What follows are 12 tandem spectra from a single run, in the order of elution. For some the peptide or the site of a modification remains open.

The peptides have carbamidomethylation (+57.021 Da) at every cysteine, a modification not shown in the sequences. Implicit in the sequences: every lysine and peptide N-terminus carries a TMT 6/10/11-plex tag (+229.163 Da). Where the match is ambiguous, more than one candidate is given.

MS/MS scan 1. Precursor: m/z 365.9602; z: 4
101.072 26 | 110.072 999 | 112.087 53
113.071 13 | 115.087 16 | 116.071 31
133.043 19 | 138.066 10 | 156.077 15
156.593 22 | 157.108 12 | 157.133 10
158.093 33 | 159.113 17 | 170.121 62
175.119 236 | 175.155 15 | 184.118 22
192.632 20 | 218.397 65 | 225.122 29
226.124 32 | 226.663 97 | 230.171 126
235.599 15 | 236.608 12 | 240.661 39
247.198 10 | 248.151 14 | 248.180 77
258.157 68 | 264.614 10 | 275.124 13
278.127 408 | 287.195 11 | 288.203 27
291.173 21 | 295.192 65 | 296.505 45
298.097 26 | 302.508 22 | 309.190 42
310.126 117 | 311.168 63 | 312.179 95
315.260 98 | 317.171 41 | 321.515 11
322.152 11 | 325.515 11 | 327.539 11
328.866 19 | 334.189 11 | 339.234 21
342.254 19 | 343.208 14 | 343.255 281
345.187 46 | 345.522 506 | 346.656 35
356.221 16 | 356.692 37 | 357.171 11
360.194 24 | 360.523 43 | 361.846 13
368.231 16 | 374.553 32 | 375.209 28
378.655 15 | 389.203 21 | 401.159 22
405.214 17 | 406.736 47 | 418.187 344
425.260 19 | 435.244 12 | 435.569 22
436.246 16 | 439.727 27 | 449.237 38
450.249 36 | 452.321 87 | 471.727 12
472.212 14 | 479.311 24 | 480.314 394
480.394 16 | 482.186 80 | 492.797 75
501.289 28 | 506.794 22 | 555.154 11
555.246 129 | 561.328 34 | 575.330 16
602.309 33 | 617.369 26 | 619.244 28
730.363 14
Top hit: LHYQQCLLR at M+1 (probable)
Chemical formula: C62[13C]4H107N18[15N]O16S
Bonds covered: 5 of 8
Labelled peaks: immonium Q (101.072), immonium H (110.072), immonium R-NH3 (112.087), immonium C(cam) (133.043), y1-H2O (157.108), y1-NH3 (158.093), y1 (175.119), y3-NH3²⁺ (192.632), cleaved tag (230.171), b2²⁺ (240.661), y2 (288.203), a1 (315.260), b1 (343.255), b5²⁺ (450.249), a2 (452.321), b2 (480.314)

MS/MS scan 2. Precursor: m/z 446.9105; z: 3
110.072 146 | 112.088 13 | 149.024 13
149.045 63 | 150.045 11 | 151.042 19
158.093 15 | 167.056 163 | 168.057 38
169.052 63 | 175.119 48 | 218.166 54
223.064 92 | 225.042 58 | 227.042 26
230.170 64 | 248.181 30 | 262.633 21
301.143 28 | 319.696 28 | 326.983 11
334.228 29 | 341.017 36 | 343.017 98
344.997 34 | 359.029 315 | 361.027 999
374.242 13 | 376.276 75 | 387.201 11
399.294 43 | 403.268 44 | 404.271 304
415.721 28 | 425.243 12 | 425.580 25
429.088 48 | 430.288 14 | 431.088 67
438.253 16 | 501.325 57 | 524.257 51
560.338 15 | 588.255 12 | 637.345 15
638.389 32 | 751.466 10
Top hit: TVAHIHEM(+15.99)R (possible)
Labelled peaks: immonium H (110.072), immonium R-NH3 (112.088), y1-NH3 (158.093), y1 (175.119), cleaved tag (230.170), b4²⁺ (319.696), y3-CH4SO (387.201), p-CH4SO³⁺ (425.580), b2 (430.288), b3 (501.325), y4-CH4SO (524.257), y4 (588.255), y5-CH4SO (637.345), b4 (638.389), b5 (751.466)

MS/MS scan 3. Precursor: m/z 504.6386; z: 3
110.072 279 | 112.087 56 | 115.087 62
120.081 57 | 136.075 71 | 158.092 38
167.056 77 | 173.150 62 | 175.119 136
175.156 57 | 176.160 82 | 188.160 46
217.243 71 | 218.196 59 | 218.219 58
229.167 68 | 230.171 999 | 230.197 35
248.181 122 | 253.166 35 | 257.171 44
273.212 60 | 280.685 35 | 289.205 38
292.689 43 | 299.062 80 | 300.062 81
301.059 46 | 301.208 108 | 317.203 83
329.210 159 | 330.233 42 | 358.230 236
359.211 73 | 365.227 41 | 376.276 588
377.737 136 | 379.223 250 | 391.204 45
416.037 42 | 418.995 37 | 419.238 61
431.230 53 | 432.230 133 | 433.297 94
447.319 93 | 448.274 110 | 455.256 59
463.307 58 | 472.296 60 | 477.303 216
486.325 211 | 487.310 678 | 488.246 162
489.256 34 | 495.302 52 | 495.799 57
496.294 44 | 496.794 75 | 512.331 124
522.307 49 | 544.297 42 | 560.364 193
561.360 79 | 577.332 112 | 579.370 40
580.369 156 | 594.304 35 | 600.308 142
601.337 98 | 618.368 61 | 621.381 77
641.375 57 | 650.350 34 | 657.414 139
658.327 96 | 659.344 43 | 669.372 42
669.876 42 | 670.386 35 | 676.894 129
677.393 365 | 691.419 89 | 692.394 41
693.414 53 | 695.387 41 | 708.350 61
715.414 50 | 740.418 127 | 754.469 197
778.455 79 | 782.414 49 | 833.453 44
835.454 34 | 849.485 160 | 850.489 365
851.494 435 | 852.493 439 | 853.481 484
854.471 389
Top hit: EELRPPPSK at M+1 (confident)
Chemical formula: C62[13C]8H117N15[15N]2O19
Bonds covered: 8 of 8
Labelled peaks: immonium R-NH3 (112.087), cleaved tag (230.171), y3²⁺ (280.685), y4²⁺ (329.210), b1 (359.211), y1 (376.276), y5²⁺ (377.737), b4²⁺ (379.223), b5-NH3²⁺ (419.238), y2 (463.307), b2 (488.246), y7²⁺ (512.331), y3 (560.364), b3 (601.337), y4 (657.414), b4-NH3 (740.418), y5 (754.469)

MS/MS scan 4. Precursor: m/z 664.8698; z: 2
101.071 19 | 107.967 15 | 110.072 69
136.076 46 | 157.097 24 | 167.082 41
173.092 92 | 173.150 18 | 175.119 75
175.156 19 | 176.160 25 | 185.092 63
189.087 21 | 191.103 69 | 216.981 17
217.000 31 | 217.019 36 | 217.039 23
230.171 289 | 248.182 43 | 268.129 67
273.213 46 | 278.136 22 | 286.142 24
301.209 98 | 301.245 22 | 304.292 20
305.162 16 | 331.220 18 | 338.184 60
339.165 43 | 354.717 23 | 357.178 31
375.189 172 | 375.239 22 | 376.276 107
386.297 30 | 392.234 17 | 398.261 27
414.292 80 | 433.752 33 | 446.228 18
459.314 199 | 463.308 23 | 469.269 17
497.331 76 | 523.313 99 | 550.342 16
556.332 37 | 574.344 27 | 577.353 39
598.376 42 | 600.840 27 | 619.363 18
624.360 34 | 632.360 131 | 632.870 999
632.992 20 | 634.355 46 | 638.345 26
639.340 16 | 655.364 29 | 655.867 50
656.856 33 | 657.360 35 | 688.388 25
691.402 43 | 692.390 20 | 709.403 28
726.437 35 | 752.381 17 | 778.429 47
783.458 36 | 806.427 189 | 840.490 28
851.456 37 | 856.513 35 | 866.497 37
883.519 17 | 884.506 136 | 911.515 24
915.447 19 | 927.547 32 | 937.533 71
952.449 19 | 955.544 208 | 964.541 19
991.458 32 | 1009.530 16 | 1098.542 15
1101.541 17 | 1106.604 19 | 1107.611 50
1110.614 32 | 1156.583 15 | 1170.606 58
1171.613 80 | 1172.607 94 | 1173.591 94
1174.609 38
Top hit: AIYNN(+0.98)M(+15.99)K (confident)
Chemical formula: C53[13C]8H99N11[15N]2O17S
Bonds covered: 6 of 6
Labelled peaks: immonium Y (136.076), cleaved tag (230.171), a1 (273.213), b1 (301.209), y1 (376.276), a2 (386.297), b2 (414.292), y2-CH4SO (459.314), y2 (523.313), y3-CH4SO (574.344), b3 (577.353), p-CH4SO²⁺ (632.870), y3 (638.345), p-H2O²⁺ (655.867), y4-CH4SO (688.388), b4 (691.402), y4 (752.381), a5 (778.429), b5 (806.427), y5 (915.447)

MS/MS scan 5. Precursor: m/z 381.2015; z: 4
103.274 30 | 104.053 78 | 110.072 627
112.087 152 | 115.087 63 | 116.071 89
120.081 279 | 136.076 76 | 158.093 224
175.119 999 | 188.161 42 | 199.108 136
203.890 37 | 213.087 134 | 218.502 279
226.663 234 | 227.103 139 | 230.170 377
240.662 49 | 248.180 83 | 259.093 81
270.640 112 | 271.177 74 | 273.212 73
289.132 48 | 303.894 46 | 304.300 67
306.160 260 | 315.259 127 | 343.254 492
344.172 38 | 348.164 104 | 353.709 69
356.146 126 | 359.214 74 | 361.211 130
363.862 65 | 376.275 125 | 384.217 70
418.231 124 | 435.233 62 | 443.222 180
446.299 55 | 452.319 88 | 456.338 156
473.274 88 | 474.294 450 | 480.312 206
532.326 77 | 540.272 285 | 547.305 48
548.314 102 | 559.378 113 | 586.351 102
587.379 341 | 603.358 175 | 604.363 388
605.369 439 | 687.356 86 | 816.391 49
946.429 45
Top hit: LHPEEFPHMR (confident)
Chemical formula: C66[13C]4H105N18[15N]O17S
Bonds covered: 8 of 9
Labelled peaks: immonium M (104.053), immonium H (110.072), immonium R-NH3 (112.087), immonium F (120.081), y1-NH3 (158.093), y1 (175.119), PE-CO internal (199.108), PE internal (227.103), cleaved tag (230.170), b2²⁺ (240.662), EE internal (259.093), y4²⁺ (270.640), y2-NH3 (289.132), y2 (306.160), a1 (315.259), b1 (343.254), y5²⁺ (344.172), y8³⁺ (348.164), b4²⁺ (353.709), PEE internal (356.146), b5²⁺ (418.231), y3 (443.222), a2 (452.319), b2 (480.312), y4 (540.272), y6 (816.391)

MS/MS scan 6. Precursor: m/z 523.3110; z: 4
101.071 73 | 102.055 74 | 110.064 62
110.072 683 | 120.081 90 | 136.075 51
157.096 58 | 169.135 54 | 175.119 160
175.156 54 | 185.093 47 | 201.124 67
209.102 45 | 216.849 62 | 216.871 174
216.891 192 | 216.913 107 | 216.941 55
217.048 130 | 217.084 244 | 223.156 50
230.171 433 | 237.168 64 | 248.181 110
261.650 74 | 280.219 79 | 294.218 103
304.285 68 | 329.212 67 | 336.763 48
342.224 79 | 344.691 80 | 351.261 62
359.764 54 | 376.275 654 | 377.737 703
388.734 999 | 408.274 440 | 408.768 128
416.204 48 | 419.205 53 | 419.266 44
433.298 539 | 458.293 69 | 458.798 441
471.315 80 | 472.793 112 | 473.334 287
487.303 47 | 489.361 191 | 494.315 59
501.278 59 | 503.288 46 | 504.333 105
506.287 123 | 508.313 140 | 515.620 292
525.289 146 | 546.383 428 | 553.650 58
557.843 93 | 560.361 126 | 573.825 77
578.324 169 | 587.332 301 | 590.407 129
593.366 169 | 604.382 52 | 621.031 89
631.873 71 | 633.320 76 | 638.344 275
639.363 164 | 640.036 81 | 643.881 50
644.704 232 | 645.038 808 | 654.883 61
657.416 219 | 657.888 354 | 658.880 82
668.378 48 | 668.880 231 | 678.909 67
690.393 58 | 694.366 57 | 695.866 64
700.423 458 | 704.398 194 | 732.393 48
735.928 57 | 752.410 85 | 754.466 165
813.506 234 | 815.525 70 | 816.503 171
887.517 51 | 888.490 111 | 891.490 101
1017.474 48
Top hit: KLDEAVAEAHLGK with a sodium ion in place of a proton (+21.982 Da); the site is not settled (probable)
Labelled peaks: immonium E (102.055), immonium H (110.072), cleaved tag (230.171), b1²⁺ (294.218), y4²⁺ (342.224), y1 (376.275), y5²⁺ (377.737), b3²⁺ (408.274), y2 (433.298), b4²⁺ (472.793), b5²⁺ (508.313), b10³⁺ (515.620), y3 (546.383), b6²⁺ (557.843), y9²⁺ (573.825), b7²⁺ (593.366), y10²⁺ (638.344), b8²⁺ (668.880), y11²⁺ (695.866), b9²⁺ (704.398), y12²⁺ (752.410), y5 (754.466), b3 (815.525), y6-NH3 (888.490)

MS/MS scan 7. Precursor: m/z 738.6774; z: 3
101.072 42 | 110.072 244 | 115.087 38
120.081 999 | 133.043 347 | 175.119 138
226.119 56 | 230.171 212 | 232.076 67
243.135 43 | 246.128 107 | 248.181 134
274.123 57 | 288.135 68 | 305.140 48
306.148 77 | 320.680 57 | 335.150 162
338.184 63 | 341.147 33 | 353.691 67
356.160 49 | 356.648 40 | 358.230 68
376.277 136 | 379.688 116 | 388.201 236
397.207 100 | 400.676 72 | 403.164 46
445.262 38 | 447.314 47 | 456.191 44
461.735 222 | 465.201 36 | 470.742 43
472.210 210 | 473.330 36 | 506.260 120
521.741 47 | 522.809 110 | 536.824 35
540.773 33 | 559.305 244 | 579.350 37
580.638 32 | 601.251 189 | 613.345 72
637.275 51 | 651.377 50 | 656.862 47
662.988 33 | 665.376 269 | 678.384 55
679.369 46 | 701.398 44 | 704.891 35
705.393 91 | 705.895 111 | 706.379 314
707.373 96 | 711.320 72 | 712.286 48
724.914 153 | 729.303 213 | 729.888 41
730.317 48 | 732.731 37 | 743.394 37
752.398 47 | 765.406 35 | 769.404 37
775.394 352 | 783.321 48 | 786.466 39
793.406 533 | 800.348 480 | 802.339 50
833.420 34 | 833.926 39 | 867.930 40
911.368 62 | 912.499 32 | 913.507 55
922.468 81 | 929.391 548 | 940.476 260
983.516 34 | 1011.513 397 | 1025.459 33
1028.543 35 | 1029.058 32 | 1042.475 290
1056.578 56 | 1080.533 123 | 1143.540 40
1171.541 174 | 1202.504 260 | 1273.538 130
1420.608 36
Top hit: QSNFSFACLEAQEHCR at M+1 (confident)
Chemical formula: C90[13C]4H142N27[15N]O30S2
Bonds covered: 15 of 15
Labelled peaks: immonium Q (101.072), immonium H (110.072), immonium F (120.081), immonium C(cam) (133.043), y1 (175.119), cleaved tag (230.171), AC internal (232.076), LE internal (243.135), CL-CO internal (246.128), CL internal (274.123), SFA-H2O internal (288.135), SFA internal (306.148), y2 (335.150), y5-NH3²⁺ (356.648), b1 (358.230), y6²⁺ (400.676), CLE internal (403.164), b2 (445.262), y7-H2O²⁺ (456.191), y7²⁺ (465.201), y3 (472.210), y8²⁺ (521.741), b3 (559.305), y4 (601.251), y10²⁺ (637.275), b4 (706.379), y5-NH3 (712.286), y5 (729.303), a5 (765.406), b5-H2O (775.394), y6-NH3 (783.321), b5 (793.406), y6 (800.348), b6-H2O (922.468), y7 (929.391), b6 (940.476), a7 (983.516), b7 (1011.513), y8 (1042.475), a8 (1143.540), b8 (1171.541), y9 (1202.504), y10 (1273.538), y11 (1420.608)

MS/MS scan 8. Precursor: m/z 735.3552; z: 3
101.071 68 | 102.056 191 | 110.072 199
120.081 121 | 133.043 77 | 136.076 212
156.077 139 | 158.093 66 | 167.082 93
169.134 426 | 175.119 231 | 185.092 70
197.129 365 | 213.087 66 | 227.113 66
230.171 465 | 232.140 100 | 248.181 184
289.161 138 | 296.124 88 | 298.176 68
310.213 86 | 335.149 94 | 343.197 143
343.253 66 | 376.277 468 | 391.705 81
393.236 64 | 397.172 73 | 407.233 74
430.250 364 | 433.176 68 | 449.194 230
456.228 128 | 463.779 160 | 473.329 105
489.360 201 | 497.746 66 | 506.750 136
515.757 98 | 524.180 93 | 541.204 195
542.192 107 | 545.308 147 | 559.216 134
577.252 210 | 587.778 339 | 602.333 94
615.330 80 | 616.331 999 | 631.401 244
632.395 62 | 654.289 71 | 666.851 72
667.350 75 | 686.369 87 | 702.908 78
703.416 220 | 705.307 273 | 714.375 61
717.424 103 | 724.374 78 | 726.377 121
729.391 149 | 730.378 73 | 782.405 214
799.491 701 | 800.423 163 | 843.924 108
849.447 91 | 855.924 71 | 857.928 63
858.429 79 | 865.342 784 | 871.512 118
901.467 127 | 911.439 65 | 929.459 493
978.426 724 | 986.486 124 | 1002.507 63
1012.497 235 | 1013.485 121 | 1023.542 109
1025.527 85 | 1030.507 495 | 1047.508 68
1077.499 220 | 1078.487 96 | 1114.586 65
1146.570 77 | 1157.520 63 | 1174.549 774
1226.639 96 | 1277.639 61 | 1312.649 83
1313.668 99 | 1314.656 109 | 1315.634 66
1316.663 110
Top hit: AEWPSETPVLCQQCGGR (confident)
Chemical formula: C90[13C]4H147N26[15N]O30S2
Bonds covered: 14 of 16
Labelled peaks: immonium Q (101.071), immonium E (102.056), immonium C(cam) (133.043), y1-NH3 (158.093), PS-H2O internal (167.082), PV-CO internal (169.134), y1 (175.119), PS internal (185.092), PV internal (197.129), cleaved tag (230.171), y2 (232.140), y3 (289.161), TPV internal (298.176), PVL internal (310.213), b2 (430.250), y7²⁺ (433.176), y4 (449.194), y5 (577.252), y10²⁺ (587.778), b3 (616.331), y6 (705.307), b5-H2O (782.405), b5 (800.423), y7 (865.342), a6 (901.467), b6 (929.459), y8 (978.426), a7 (1002.507), b7-H2O (1012.497), b7 (1030.507), y9 (1077.499), y10-NH3 (1157.520), y10 (1174.549), b9 (1226.639)

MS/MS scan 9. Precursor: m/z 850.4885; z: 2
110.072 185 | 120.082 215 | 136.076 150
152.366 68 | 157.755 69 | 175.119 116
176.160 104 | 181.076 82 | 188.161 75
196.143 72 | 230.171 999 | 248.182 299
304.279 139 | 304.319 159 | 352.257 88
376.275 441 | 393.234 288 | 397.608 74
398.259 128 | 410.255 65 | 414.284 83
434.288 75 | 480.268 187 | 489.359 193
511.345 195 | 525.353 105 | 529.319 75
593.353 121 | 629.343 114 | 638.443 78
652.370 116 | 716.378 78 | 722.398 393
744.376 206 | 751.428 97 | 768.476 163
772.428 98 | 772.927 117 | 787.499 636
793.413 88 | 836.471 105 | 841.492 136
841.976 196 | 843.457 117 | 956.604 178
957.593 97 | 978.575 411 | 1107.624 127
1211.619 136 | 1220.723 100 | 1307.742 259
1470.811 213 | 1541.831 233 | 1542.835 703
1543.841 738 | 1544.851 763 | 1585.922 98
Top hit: YSLEPVAAELK with a sodium ion in place of a proton (+21.982 Da) (unlocalised) (probable)
Labelled peaks: immonium Y (136.076), cleaved tag (230.171), y1 (376.275), b1 (393.234), b2 (480.268), y2 (489.359), b3 (593.353), b4 (722.398), p-H2O²⁺ (841.492), p-NH3²⁺ (841.976), y7 (978.575), y8 (1107.624), b9 (1211.619), y9 (1220.723), y10 (1307.742)

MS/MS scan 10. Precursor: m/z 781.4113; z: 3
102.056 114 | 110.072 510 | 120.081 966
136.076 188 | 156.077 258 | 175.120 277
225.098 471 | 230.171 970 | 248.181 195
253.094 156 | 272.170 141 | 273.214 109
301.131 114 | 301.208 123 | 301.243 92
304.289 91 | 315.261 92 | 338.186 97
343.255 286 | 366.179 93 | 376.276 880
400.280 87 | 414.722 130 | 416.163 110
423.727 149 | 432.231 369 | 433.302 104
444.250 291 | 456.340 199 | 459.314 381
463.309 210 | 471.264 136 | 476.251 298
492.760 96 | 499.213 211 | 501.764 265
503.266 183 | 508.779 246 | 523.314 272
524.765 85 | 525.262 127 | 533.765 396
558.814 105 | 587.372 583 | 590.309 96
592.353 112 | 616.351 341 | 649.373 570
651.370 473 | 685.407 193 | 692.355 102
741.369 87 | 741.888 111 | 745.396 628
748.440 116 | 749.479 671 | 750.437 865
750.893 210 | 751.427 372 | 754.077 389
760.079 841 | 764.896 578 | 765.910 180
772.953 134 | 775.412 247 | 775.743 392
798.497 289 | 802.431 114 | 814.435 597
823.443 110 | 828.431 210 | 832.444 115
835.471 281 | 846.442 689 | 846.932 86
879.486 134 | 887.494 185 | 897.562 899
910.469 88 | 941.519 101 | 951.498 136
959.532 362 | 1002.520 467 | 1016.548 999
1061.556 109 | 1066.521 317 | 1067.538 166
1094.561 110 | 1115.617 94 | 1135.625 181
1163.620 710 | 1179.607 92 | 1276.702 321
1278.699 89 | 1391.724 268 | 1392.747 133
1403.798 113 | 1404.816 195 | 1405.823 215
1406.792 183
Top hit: SDALETLGFLN(+0.98)HYQM(+15.99)K (confident)
Chemical formula: C99[13C]8H166N22[15N]2O32S
Bonds covered: 14 of 15
Labelled peaks: immonium E (102.056), immonium H (110.072), immonium F (120.081), immonium Y (136.076), N(+0.98)H-CO internal (225.098), cleaved tag (230.171), N(+0.98)H internal (253.094), HY internal (301.131), LN(+0.98)H internal (366.179), y1 (376.276), b2 (432.231), y5-CH4SO²⁺ (444.250), y2-CH4SO (459.314), y5²⁺ (476.251), y6-CH4SO²⁺ (501.764), b3 (503.266), y2 (523.314), y6²⁺ (533.765), y3-CH4SO (587.372), y7²⁺ (590.309), b4 (616.351), y3 (651.370), y9²⁺ (692.355), b5 (745.396), y4-CH4SO (750.437), p-CH4SO³⁺ (760.079), b12²⁺ (764.896), p-H2O³⁺ (775.412), p-NH3³⁺ (775.743), y4 (814.435), b6-H2O (828.431), b6 (846.442), y5-CH4SO (887.494), b14²⁺ (910.469), b7-H2O (941.519), y5 (951.498), b7 (959.532), y6-CH4SO (1002.520), b8 (1016.548), y6 (1066.521), a9 (1135.625), b9 (1163.620), y7 (1179.607), b10 (1276.702), b11 (1391.724)

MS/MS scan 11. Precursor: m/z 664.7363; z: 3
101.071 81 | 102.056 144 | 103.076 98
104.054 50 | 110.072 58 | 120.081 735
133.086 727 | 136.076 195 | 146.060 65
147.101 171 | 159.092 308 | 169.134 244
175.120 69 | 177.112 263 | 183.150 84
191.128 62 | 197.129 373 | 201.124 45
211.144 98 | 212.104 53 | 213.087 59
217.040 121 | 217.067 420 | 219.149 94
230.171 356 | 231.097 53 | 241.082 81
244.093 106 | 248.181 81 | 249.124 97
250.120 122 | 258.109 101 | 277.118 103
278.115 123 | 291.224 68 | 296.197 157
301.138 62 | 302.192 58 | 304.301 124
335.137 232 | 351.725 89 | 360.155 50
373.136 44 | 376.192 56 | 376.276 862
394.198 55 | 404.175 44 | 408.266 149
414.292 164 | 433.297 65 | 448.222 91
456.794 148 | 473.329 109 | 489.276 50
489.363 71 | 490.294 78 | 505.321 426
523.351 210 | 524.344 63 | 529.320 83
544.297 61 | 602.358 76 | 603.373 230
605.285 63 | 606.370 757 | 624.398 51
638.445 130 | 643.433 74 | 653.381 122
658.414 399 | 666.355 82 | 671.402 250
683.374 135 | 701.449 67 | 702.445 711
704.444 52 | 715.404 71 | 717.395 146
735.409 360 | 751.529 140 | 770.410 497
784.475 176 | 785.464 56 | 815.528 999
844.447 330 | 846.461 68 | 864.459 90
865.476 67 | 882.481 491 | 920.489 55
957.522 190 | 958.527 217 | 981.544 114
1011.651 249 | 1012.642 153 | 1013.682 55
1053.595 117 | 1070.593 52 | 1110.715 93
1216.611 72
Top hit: M(+15.99)ILVLPVVFETEK (confident)
Chemical formula: C88[13C]8H160N16[15N]2O24S
Bonds covered: 10 of 12
Labelled peaks: immonium E (102.056), immonium M (104.054), immonium F (120.081), cleaved tag (230.171), PVV internal (296.197), y1 (376.276), b2 (490.294), y2 (505.321), b3 (603.373), y3 (606.370), b4-CH4SO (638.445), b4 (702.445), y4-H2O (717.395), y4 (735.409), b5-CH4SO (751.529), b5 (815.528), y5-H2O (864.459), y5 (882.481), y6 (981.544), b7 (1011.651), b8 (1110.715)

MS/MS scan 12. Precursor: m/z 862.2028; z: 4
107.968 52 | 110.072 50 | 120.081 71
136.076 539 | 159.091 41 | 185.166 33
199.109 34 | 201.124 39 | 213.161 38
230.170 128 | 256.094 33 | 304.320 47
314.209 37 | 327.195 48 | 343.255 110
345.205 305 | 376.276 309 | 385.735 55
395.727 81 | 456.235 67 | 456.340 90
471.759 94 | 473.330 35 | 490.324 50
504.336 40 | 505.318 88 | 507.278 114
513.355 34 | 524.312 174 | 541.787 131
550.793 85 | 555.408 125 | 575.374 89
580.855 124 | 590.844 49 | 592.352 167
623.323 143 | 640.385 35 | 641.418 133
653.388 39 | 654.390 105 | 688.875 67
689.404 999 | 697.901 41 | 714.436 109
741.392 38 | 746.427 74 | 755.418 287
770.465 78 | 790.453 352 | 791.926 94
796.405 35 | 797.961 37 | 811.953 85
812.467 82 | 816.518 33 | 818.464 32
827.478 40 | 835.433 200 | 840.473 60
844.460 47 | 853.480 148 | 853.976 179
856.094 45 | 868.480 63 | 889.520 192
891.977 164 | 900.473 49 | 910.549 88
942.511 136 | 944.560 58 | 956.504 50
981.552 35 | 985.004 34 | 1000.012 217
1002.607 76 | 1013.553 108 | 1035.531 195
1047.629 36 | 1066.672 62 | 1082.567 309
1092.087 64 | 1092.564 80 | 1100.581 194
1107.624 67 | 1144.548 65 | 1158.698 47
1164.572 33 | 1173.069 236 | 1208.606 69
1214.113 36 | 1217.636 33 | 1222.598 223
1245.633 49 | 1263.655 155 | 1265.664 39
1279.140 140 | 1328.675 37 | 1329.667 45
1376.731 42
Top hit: ILGQEGDASYLASEISTWDGVIVTPSEK, carrying a sodium ion in place of a proton (+21.982 Da) at an undetermined site (probable)
Labelled peaks: immonium Y (136.076), immonium W (159.091), VI-CO internal (185.166), TP internal (199.109), IS internal (201.124), VI internal (213.161), cleaved tag (230.170), IVT internal (314.209), b1 (343.255), y4²⁺ (345.205), y1 (376.276), y5²⁺ (395.727), b2 (456.340), y2 (505.318), b3 (513.355), y3 (592.352), b4 (641.418), y4 (689.404), y11²⁺ (741.392), b5 (770.465), y5 (790.453), y12²⁺ (791.926), b6 (827.478), y13²⁺ (835.433), y6 (889.520), y14²⁺ (891.977), b7 (942.511), y15²⁺ (956.504), y16²⁺ (1000.012), y7 (1002.607), b8 (1013.553), y17²⁺ (1035.531), b9-H2O (1082.567), y18²⁺ (1092.087), b9 (1100.581), y9 (1158.698), y20-NH3²⁺ (1208.606), b10-H2O (1245.633), b10 (1263.655), y23-H2O²⁺ (1329.667), b11 (1376.731)

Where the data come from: Organism of origin: Rattus norvegicus. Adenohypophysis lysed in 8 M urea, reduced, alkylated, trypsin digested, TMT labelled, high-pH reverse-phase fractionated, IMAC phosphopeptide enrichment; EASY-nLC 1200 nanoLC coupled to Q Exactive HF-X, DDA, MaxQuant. Sample details: material: adenohypophysis; multiplexed conditions: negative control and GnRH (gonadorelin) treated. Cleaved with trypsin. Fragmented by HCD.